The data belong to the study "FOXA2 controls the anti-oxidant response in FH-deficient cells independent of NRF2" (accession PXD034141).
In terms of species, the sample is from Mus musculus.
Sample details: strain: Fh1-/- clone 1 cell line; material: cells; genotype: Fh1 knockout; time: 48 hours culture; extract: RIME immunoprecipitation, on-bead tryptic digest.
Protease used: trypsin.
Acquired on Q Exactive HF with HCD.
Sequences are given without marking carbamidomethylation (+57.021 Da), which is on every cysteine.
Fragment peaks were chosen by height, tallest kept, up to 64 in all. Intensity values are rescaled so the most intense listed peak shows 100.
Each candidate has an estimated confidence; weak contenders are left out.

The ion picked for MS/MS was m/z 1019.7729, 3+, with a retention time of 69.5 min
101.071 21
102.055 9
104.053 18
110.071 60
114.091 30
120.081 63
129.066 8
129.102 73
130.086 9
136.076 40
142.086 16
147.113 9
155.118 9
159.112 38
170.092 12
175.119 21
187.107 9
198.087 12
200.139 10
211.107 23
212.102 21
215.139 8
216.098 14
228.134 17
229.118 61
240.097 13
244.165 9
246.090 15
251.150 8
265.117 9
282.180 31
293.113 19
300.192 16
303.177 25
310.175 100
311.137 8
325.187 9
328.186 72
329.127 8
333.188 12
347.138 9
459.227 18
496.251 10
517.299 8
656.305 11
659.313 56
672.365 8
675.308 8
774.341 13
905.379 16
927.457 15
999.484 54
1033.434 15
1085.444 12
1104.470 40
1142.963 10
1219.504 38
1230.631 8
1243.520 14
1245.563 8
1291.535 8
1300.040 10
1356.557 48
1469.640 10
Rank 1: [+42.0106]-VSVMNTVDTSHEDMIHDAQMDYYGTR 99%
Formula: C127H193N35O47S3
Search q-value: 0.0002
Protein: Protein SEC13 homolog (Sec13, Q9D1M0)
Precursor neutral mass: 3056.297 Da
Order not fixed by the main ion series: N5-V7, T9-M14, G24-T25
Peak labels:
175.119 y1
333.188 y3
496.251 y4
659.313 y5
774.341 y6
905.379 y7
1033.434 y8
1104.470 y9
1219.504 y10
1356.557 y11
1469.640 y12
1085.444 y18++
1142.963 y19++
1300.040 y22++
142.086 b1
229.118 b2
328.186 b3
459.227 b4
1291.535 y22-NH3++
211.107 b2-H2O
310.175 b3-H2O
656.305 b6-H2O
114.091 a1
300.192 a3
159.112 internal SV-CO
187.107 internal SV
198.087 internal NT-H2O
216.098 internal NT
246.090 internal MN
251.150 internal IH
329.127 internal MNT-H2O
347.138 internal MNT
101.071 imm(Q)
102.055 imm(E)
104.053 imm(M)
110.071 imm(H)
136.076 imm(Y)